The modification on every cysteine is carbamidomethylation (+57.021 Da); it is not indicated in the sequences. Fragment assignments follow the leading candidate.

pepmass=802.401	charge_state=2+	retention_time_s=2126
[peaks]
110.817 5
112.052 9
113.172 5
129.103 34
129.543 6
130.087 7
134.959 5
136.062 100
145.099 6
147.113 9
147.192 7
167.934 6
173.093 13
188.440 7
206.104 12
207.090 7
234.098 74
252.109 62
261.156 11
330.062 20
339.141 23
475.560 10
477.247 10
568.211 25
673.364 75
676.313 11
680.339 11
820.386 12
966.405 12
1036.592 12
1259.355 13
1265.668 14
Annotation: [(129.103, "y1-H2O"), (130.087, "y1-NH3"), (147.113, "y1"), (234.098, "b3-H2O"), (252.109, "b3"), (261.156, "y2"), (339.141, "b4"), (568.211, "b7"), (673.364, "y7"), (1036.592, "y10"), (1265.668, "y13")]
Peptide: GGHSGGDIHLGLGNANK
ID confidence: 0.90
Could also be: none close
PTMs: none | Theoretical neutral mass: 1602.7863 Da | Cleavages seen: 6 of 16 | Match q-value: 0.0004 | Residues the ladder does not order: G1-H3, G5-D7, I8-L10, G11-A15

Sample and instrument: For digestion, trypsin was used.